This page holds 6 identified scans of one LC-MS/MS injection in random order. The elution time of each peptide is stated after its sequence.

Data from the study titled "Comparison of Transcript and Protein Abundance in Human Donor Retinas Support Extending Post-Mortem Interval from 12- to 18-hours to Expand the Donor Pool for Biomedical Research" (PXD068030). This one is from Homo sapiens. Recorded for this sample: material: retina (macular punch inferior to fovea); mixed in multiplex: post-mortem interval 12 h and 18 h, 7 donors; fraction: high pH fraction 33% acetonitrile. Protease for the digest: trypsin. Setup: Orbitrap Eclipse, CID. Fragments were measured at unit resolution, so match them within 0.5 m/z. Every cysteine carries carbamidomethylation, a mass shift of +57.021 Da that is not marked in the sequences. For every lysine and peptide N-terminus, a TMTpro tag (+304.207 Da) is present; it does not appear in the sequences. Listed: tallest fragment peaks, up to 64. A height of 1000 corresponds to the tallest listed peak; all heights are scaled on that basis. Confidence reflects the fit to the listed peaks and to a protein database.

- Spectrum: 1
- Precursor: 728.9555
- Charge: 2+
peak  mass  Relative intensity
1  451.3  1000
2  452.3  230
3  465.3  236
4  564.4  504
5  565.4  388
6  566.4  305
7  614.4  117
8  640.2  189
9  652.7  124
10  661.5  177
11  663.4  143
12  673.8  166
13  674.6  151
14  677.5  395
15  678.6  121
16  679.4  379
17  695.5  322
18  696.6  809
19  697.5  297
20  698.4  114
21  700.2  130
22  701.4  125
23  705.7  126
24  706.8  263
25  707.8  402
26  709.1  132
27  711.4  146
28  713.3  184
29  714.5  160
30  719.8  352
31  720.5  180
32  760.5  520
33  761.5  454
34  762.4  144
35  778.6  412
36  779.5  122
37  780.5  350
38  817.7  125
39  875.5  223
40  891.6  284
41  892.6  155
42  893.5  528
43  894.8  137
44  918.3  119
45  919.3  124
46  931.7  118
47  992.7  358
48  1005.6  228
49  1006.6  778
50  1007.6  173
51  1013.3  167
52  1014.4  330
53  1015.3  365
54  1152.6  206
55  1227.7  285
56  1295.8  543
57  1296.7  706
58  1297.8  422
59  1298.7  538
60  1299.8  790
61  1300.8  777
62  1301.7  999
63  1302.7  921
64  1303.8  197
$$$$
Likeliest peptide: CTLTLLK (near certain)
Explained peaks:
m/z 451.3: y1
m/z 1006.6: b6
m/z 893.5: b5
m/z 564.4: y2
m/z 778.6: y4
m/z 677.5: y3
m/z 679.4: b3
m/z 992.7: y6
m/z 719.8: p-18^2
m/z 780.5: b4
m/z 891.6: y5
m/z 465.3: b1
m/z 452.3: y1 M+1
m/z 875.5: b5-18
m/z 1007.6: b6 M+1
m/z 892.6: y5 M+1
m/z 779.5: y4 M+1
m/z 678.6: y3 M+1
Retention time: 62.8 min

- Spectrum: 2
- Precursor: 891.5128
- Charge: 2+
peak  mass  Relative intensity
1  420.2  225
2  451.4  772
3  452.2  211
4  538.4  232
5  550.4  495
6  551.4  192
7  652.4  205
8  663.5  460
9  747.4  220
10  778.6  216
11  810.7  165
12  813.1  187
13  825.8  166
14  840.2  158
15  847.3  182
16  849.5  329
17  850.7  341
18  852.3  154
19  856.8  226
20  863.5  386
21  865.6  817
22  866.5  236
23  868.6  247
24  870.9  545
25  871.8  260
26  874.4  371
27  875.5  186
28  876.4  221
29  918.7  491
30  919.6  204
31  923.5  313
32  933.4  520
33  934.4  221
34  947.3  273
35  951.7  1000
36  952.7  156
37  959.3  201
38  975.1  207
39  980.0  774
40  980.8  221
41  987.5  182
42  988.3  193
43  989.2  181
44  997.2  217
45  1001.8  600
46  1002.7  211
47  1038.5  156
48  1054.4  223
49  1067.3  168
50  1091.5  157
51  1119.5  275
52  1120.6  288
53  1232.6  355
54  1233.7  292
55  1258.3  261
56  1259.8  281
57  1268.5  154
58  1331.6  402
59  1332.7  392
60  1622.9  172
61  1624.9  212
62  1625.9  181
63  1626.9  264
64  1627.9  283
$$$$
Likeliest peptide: DVNNWWIVK (near certain)
Explained peaks:
m/z 451.4: y1
m/z 933.4: b5
m/z 550.4: y2
m/z 663.5: y3
m/z 1331.6: b8
m/z 1332.7: b8 M+1
m/z 1232.6: b7
m/z 849.5: y4
m/z 1233.7: b7 M+1
m/z 1119.5: b6
m/z 420.2: b1
m/z 934.4: b5 M+1
m/z 747.4: b4
m/z 452.2: y1 M+1
m/z 551.4: y2 M+1
m/z 1091.5: a6
Retention time: 79.1 min

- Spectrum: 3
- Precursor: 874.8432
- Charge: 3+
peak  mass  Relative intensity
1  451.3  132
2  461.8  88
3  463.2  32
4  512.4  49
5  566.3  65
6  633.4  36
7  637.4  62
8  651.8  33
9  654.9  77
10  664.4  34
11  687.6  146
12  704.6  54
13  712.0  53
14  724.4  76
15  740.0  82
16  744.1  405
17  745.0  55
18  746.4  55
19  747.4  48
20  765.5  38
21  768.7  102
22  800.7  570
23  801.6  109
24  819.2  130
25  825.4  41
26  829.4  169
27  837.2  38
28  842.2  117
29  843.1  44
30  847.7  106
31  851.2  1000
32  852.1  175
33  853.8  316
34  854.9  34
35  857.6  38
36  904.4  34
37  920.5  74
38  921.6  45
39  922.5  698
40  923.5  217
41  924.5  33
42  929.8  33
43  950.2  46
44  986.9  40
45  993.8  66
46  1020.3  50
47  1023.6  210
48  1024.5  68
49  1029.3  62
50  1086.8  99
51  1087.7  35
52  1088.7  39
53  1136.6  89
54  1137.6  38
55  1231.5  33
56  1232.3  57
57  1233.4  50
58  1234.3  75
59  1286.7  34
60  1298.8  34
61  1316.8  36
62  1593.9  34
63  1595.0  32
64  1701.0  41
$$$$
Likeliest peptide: RPLM(+15.99)VLGSQALLTPTSADK (near certain)
Explained peaks:
m/z 851.2: b13^2
m/z 922.5: y6
m/z 800.7: b12^2
m/z 744.1: b11^2
m/z 853.8: y14^2
m/z 923.5: y6 M+1
m/z 1023.6: y7
m/z 687.6: b10^2
m/z 451.3: y1
m/z 842.2: b13-18^2
m/z 768.7: y12^2
m/z 1086.8: b18^2
m/z 1136.6: y8
m/z 461.8: y6^2
m/z 724.4: y4
m/z 1024.5: y7 M+1
m/z 993.8: b16^2
m/z 566.3: y2
m/z 637.4: y3
m/z 1029.3: b17^2
m/z 512.4: y7^2
m/z 950.2: b15^2
m/z 825.4: y5
m/z 1701.0: b13
m/z 1137.6: y8 M+1
m/z 1087.7: b7
m/z 904.4: y6-18
Retention time: 66.1 min

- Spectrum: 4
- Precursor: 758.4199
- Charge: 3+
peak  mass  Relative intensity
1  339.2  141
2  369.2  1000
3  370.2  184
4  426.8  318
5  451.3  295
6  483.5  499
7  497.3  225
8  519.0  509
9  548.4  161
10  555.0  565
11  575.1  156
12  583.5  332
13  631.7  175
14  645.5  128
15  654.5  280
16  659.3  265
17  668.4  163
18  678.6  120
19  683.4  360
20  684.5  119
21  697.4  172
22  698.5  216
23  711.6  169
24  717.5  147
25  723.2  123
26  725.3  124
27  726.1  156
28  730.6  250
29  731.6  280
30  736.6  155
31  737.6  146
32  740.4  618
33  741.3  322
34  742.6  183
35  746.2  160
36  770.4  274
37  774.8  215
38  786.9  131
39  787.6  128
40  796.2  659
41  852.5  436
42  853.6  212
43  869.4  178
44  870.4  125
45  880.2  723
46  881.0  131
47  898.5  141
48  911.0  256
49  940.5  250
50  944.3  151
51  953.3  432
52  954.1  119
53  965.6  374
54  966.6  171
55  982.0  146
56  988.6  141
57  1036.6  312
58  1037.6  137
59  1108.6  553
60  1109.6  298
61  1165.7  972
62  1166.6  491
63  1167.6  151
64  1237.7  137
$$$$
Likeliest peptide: FAMVVIAEPLQSWQPPR (near certain)
Explained peaks:
m/z 369.2: y3
m/z 1165.7: b8
m/z 880.2: b13-18^2
m/z 796.2: b12^2
m/z 555.0: y9^2
m/z 1108.6: y9
m/z 1166.6: b8 M+1
m/z 852.5: b5
m/z 953.3: b14^2
m/z 965.6: b6
m/z 683.4: y5
m/z 583.5: b8^2
m/z 1036.6: b7
m/z 1109.6: y9 M+1
m/z 770.4: y6
m/z 497.3: y4
m/z 853.6: b5 M+1
m/z 370.2: y3 M+1
m/z 966.6: b6 M+1
m/z 711.6: y12^2
m/z 898.5: y7
m/z 1037.6: b7 M+1
m/z 1237.7: y10
m/z 786.9: b12-18^2
m/z 684.5: y5 M+1
Retention time: 97.2 min

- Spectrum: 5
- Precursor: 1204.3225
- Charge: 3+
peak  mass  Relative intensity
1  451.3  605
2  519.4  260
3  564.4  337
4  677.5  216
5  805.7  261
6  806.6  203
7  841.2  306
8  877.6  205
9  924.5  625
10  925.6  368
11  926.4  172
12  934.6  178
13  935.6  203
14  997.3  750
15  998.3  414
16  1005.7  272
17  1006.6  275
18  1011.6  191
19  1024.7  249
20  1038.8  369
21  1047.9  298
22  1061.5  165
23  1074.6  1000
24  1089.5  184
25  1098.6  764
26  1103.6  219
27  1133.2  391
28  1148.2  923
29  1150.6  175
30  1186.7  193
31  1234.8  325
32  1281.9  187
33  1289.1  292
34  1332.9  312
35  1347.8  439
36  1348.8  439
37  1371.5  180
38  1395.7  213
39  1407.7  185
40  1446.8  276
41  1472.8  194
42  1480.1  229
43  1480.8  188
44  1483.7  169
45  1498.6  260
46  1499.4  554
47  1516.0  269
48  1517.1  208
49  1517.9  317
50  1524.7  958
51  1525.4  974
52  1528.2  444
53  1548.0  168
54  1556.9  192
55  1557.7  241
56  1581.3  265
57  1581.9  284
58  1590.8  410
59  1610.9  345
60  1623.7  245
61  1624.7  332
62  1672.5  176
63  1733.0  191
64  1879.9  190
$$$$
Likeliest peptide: FETLEPEMNTLAAQITAVNDIAEQLLK (near certain)
Explained peaks:
m/z 1524.7: b25^2
m/z 997.3: b15^2
m/z 924.5: b5
m/z 451.3: y1
m/z 1347.8: y9
m/z 1348.8: y9 M+1
m/z 1038.8: b16-18^2
m/z 925.6: b5 M+1
m/z 564.4: y2
m/z 1517.9: y11
m/z 1047.9: b16^2
m/z 1446.8: y10
m/z 1005.7: y6
m/z 1516.0: y25^2
m/z 1581.3: b26^2
m/z 805.7: y4 or b11^2
m/z 677.5: y3
m/z 1395.7: b9
m/z 1879.9: b14
m/z 934.6: y5
m/z 1150.6: b7
Retention time: 118.6 min

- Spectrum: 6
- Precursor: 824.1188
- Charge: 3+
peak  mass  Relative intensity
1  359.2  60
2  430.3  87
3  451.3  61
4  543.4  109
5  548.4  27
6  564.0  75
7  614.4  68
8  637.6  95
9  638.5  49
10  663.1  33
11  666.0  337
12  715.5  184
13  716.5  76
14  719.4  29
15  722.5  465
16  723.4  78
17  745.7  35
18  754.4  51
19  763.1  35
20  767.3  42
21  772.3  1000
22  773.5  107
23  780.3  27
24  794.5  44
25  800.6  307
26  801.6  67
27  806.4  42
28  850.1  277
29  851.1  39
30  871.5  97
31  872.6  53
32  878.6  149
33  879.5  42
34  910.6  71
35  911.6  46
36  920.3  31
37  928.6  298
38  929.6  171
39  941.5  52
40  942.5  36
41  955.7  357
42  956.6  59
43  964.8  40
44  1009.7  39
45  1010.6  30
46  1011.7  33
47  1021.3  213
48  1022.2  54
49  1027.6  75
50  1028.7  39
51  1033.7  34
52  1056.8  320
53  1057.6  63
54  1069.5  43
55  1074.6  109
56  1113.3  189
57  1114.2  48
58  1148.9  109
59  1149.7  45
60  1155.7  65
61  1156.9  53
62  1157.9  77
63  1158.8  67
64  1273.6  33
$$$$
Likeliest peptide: DNPYFGAGFGLVGVGTALALAR (near certain)
Explained peaks:
m/z 772.3: b12^2
m/z 722.5: b11^2
m/z 955.7: b17-18^2
m/z 666.0: b10^2
m/z 1056.8: b19^2
m/z 800.6: b13^2
m/z 928.6: y10
m/z 850.1: b14^2
m/z 1021.3: b18^2
m/z 1113.3: b20^2
m/z 715.5: y7
m/z 929.6: y10 M+1
m/z 878.6: b15^2
m/z 1148.9: b21^2
m/z 543.4: y5
m/z 871.5: y9
m/z 637.6: b9^2
m/z 430.3: y4
m/z 716.5: y7 M+1
m/z 1027.6: y11
m/z 910.6: y10-18
m/z 614.4: y6
m/z 359.2: y3
m/z 872.6: y9 M+1
m/z 941.5: b5
m/z 754.4: y8-18
m/z 794.5: b4
m/z 1069.5: b7
m/z 1028.7: y11 M+1
m/z 1009.7: y11-18
m/z 942.5: b5 M+1
m/z 1273.6: b9
Retention time: 106.4 min